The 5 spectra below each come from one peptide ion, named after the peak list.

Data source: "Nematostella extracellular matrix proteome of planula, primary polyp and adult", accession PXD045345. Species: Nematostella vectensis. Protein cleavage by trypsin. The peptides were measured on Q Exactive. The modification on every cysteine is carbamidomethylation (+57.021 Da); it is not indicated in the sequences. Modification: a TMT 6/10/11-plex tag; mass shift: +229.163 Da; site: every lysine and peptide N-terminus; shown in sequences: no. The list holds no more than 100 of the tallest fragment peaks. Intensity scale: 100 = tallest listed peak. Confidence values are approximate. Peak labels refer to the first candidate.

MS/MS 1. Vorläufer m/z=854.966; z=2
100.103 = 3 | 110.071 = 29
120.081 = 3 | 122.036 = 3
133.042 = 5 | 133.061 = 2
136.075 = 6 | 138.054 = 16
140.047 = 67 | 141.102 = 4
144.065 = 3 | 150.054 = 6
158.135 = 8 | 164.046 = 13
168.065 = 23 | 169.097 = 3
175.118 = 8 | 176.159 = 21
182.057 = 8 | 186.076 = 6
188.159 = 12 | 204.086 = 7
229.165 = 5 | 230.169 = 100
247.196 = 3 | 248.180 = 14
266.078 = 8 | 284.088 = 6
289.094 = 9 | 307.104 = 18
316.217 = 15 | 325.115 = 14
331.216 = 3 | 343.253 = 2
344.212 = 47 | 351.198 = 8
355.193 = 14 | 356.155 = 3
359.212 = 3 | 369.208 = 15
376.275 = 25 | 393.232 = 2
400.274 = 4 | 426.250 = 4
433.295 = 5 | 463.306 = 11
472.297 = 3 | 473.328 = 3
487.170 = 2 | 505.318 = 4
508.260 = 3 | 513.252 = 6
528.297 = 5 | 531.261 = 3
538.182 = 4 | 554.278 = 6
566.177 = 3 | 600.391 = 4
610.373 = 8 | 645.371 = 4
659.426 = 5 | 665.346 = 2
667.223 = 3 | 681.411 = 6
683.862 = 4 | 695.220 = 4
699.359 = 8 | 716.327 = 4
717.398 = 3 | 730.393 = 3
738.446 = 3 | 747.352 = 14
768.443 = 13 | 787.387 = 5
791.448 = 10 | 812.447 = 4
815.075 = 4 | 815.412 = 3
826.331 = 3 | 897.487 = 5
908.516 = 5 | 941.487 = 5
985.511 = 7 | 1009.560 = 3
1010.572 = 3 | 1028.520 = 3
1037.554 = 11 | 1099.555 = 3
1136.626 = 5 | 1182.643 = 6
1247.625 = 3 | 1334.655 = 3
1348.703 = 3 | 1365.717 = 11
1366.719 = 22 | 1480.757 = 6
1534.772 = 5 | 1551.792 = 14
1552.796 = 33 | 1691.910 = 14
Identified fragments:
| m/z | ion |
|---|---|
| 376.275 | y1 +K |
| 463.306 | y2 +S |
| 610.373 | y3 +F |
| 681.411 | y4 +A |
| 768.443 | y5 +S |
| 897.487 | y6 +E |
| 1010.572 | y7 +L |
| 1365.717 | y11 |
| 344.212 | b1 +N |
| 528.297 | b3 +PS |
| 699.359 | b5 +GN |
| 812.447 | b6 +L |
| 941.487 | b7 +E |
| 1028.520 | b8 +S |
| 1099.555 | b9 +A |
| 1348.703 | y11-NH3 |
| 316.217 | a1 |
| 120.081 | Imm-F |
| 230.169 | cleaved tag |
ID: NPSGNLESAFSK
Conf.: 99%
Matched intensity: 30%
Species: Nematostella vectensis
Measured neutral mass: 1707.917 Da
Order not fixed by the main ion series: P2-S3, G4-N5

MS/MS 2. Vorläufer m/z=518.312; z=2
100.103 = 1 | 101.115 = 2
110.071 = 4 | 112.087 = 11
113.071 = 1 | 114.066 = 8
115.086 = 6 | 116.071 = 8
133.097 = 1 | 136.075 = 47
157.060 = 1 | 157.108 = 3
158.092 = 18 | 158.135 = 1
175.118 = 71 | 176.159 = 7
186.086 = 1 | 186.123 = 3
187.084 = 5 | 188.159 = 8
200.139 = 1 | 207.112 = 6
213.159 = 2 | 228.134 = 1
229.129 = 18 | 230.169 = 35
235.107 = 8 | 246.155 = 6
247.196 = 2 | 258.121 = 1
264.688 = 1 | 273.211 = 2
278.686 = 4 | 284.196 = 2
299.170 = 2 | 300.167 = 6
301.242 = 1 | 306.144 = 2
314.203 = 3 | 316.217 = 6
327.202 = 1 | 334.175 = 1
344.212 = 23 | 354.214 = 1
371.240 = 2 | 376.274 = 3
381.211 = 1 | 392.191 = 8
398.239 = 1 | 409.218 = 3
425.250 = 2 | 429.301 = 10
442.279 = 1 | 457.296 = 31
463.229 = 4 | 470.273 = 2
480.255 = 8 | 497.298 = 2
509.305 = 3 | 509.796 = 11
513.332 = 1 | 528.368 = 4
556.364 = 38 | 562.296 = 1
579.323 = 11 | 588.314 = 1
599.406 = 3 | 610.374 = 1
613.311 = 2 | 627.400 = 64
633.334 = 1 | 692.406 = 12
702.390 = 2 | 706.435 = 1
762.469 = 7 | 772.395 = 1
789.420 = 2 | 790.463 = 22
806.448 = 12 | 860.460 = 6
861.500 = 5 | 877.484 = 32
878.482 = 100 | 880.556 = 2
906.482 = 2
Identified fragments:
| m/z | ion |
|---|---|
| 175.118 | y1 +R |
| 246.155 | y2 +A |
| 409.218 | y3 +Y |
| 480.255 | y4 +A |
| 579.323 | y5 +V |
| 692.406 | y6 +L |
| 344.212 | b1 +N |
| 457.296 | b2 +L |
| 556.364 | b3 +V |
| 627.400 | b4 +A |
| 790.463 | b5 +Y |
| 861.500 | b6 +A |
| 157.108 | y1-H2O |
| 158.092 | y1-NH3 |
| 229.129 | y2-NH3 |
| 392.191 | y3-NH3 |
| 463.229 | y4-NH3 |
| 562.296 | y5-NH3 |
| 610.374 | b4-NH3 |
| 316.217 | a1 |
| 429.301 | a2 |
| 528.368 | a3 |
| 599.406 | a4 |
| 762.469 | a5 |
| 509.305 | precursor-H2O++ |
| 509.796 | precursor-NH3++ |
| 207.112 | internal AY-CO |
| 213.159 | internal LV |
| 235.107 | internal AY |
| 284.196 | internal LVA |
| 306.144 | internal AYA |
| 334.175 | internal VAY |
| 112.087 | Imm-R-NH3 |
| 136.075 | Imm-Y |
| 230.169 | cleaved tag |
ID: NLVAYAR
Conf.: 99%
Matched intensity: 66%
Species: Nematostella vectensis
Measured neutral mass: 1034.609 Da
Order not fixed by the main ion series: none

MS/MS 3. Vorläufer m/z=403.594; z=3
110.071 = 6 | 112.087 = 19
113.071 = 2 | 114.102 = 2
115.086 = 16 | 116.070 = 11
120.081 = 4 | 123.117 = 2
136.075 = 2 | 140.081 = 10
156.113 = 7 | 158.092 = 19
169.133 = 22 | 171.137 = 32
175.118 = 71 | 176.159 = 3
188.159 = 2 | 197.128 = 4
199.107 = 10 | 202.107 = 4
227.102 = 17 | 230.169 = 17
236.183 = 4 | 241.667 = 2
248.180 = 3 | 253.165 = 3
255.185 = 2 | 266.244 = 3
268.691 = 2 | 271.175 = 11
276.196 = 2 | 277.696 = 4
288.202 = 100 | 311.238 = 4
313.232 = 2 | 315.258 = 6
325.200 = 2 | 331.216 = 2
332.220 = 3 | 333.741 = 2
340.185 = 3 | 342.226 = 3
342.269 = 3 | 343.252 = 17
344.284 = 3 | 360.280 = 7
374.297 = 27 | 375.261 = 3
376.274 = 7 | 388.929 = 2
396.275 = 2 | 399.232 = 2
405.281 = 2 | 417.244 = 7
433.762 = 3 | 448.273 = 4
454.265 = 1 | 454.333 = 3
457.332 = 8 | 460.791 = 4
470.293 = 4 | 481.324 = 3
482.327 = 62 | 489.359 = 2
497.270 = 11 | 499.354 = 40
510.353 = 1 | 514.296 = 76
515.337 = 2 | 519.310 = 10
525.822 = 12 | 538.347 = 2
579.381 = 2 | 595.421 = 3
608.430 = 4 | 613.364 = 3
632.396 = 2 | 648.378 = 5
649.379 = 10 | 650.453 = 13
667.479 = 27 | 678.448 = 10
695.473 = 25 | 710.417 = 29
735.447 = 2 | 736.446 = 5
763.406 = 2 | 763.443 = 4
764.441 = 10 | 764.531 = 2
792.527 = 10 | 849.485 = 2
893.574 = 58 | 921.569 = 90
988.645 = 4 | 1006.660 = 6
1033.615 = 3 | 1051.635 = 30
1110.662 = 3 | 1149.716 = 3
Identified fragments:
| m/z | ion |
|---|---|
| 175.118 | y1 +R |
| 288.202 | y2 +I |
| 417.244 | y3 +E |
| 514.296 | y4 +P |
| 613.364 | y5 +V |
| 710.417 | y6 +P |
| 433.762 | y7++ +R |
| 343.252 | b1 +I |
| 499.354 | b2 +R |
| 695.473 | b4 +PV |
| 792.527 | b5 +P |
| 921.569 | b6 +E |
| 158.092 | y1-NH3 |
| 271.175 | y2-NH3 |
| 399.232 | y3-H2O |
| 497.270 | y4-NH3 |
| 849.485 | y7-NH3 |
| 482.327 | b2-NH3 |
| 241.667 | b2-NH3++ |
| 579.381 | b3-NH3 |
| 678.448 | b4-NH3 |
| 315.258 | a1 |
| 667.479 | a4 |
| 764.531 | a5 |
| 893.574 | a6 |
| 169.133 | internal PV-CO |
| 197.128 | internal PV |
| 199.107 | internal PE-CO |
| 227.102 | internal PE |
| 340.185 | internal PEI |
| 112.087 | Imm-R-NH3 |
| 230.169 | cleaved tag |
ID: IRPVPEIR
Conf.: 99%
Matched intensity: 68%
Measured neutral mass: 1207.760 Da
Order not fixed by the main ion series: none

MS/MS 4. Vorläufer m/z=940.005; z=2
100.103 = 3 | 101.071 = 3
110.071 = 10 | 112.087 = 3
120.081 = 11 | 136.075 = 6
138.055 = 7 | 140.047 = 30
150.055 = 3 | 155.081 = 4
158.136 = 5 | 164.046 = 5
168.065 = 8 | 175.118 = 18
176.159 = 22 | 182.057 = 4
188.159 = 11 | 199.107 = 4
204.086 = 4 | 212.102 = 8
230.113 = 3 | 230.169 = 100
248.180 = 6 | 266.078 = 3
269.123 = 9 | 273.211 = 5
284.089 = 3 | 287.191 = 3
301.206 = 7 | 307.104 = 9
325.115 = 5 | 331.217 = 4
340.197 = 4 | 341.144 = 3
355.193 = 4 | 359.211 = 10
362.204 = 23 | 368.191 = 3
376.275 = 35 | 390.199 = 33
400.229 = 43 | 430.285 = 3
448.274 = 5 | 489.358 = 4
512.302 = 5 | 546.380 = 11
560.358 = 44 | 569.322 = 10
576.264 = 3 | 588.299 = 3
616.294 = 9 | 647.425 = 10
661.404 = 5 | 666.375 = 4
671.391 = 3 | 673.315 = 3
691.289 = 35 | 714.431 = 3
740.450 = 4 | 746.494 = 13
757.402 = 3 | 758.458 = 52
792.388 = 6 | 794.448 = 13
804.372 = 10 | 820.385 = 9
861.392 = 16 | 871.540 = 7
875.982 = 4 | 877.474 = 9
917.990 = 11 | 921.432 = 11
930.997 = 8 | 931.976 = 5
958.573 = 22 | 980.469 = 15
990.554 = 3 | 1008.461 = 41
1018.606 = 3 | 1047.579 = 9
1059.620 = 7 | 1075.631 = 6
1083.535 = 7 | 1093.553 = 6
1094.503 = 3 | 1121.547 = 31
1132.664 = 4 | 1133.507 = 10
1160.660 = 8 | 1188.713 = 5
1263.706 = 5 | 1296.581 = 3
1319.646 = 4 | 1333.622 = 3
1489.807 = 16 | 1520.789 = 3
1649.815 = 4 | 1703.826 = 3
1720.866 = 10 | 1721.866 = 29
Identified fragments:
| m/z | ion |
|---|---|
| 376.275 | y1 +K |
| 560.358 | y3 +PS |
| 661.404 | y4 +T |
| 758.458 | y5 +P |
| 871.540 | y6 +I |
| 1018.606 | y7 +F |
| 1075.631 | y8 +G |
| 1188.713 | y9 +I |
| 1520.789 | y12 +GCD |
| 359.211 | b1 +E |
| 576.264 | b3 +GC |
| 691.289 | b4 +D |
| 804.372 | b5 +I |
| 861.392 | b6 +G |
| 1008.461 | b7 +F |
| 1121.547 | b8 +I |
| 1319.646 | b10 +PT |
| 740.450 | y5-H2O |
| 331.217 | a1 |
| 980.469 | a7 |
| 1093.553 | a8 |
| 930.997 | precursor-H2O++ |
| 120.081 | Imm-F |
| 230.169 | cleaved tag |
ID: EGCDIGFIPTPSK
Conf.: 99%
Matched intensity: 42%
Species: Nematostella vectensis
Measured neutral mass: 1877.995 Da
Order not fixed by the main ion series: G2-C3, P11-S12

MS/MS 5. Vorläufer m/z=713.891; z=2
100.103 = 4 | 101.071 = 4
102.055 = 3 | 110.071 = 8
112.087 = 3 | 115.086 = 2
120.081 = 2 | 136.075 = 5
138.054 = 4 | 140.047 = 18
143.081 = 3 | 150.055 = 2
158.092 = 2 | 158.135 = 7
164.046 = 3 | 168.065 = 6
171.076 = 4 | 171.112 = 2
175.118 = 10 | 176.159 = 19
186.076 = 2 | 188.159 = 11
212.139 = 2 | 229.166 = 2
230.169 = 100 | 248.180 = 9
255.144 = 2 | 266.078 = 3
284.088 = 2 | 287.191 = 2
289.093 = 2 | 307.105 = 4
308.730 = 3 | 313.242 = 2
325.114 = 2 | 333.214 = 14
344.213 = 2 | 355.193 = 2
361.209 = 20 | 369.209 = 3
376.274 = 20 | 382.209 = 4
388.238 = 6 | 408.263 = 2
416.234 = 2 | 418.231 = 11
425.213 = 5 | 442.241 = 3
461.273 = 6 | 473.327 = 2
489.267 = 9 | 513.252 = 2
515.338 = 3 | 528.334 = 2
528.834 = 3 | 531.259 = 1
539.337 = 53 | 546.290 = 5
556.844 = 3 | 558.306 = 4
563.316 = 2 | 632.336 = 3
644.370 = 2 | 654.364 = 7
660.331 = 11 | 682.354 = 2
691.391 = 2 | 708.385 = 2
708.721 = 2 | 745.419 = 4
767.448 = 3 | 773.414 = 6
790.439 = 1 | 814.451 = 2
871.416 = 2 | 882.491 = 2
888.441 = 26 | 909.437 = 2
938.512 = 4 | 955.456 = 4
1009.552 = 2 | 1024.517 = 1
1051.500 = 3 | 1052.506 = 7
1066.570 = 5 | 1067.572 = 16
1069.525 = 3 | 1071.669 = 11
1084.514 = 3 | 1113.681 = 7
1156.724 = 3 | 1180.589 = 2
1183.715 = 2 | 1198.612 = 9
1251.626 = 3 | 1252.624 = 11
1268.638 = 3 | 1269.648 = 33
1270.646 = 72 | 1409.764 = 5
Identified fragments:
| m/z | ion |
|---|---|
| 376.274 | y1 +K |
| 539.337 | y2 +Y |
| 654.364 | y3 +D |
| 767.448 | y4 +L |
| 938.512 | y6 +GN |
| 1009.552 | y7 +A |
| 1066.570 | y8 +G |
| 361.209 | b1 +M |
| 418.231 | b2 +G |
| 489.267 | b3 +A |
| 546.290 | b4 +G |
| 660.331 | b5 +N |
| 773.414 | b6 +L |
| 888.441 | b7 +D |
| 1051.500 | b8 +Y |
| 871.416 | b7-NH3 |
| 333.214 | a1 |
| 461.273 | a3 |
| 632.336 | a5 |
| 745.419 | a6 |
| 136.075 | Imm-Y |
| 230.169 | cleaved tag |
ID: MGAGNLDYK
Conf.: 99%
Matched intensity: 44%
Species: Nematostella vectensis
Measured neutral mass: 1425.767 Da
Order not fixed by the main ion series: none